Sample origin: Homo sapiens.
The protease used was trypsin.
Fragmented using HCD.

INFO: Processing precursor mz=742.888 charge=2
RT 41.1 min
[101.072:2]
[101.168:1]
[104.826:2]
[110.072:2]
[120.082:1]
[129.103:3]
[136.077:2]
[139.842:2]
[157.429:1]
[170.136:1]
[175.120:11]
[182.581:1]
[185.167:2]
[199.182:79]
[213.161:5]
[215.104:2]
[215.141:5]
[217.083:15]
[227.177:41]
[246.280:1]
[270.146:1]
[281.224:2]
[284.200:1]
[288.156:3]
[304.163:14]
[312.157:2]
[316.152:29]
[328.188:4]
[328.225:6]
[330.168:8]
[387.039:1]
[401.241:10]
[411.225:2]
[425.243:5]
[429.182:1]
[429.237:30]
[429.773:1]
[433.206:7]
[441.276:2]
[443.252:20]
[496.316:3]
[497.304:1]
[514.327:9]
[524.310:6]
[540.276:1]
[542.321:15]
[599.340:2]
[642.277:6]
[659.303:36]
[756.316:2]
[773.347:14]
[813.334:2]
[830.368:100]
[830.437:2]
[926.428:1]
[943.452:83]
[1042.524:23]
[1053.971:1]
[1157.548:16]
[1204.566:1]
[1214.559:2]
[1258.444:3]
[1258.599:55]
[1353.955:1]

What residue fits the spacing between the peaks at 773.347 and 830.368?
Difference 57.021, in line with glycine (G) (residue mass 57.021).

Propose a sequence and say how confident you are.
{"IITDVIGNPEEER": "99%"}

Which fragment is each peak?
| m/z | ion |
|---|---|
| 175.120 | y1 |
| 185.167 | int VI-CO |
| 199.182 | a2 |
| 213.161 | int VI |
| 215.104 | int DV |
| 215.141 | int IT |
| 217.083 | int TD |
| 227.177 | b2 |
| 304.163 | y2 |
| 312.157 | int ITD-H2O |
| 316.152 | int TDV |
| 328.188 | int DVI |
| 328.225 | b3 |
| 330.168 | int ITD |
| 425.243 | b4-H2O |
| 429.237 | int ITDV |
| 433.206 | y3 |
| 443.252 | b4 |
| 514.327 | a5 |
| 524.310 | b5-H2O |
| 542.321 | b5 |
| 642.277 | y5-NH3 |
| 659.303 | y5 |
| 756.316 | y6-NH3 |
| 773.347 | y6 |
| 813.334 | y7-NH3 |
| 830.368 | y7 |
| 926.428 | y8-NH3 |
| 943.452 | y8 |
| 1042.524 | y9 |
| 1157.548 | y10 |
| 1258.599 | y11 |

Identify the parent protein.
SWI/SNF-related matrix-associated actin-dependent regulator of chromatin subfamily D member 2 (SMARCD2, Q92925), residues 481 to 493.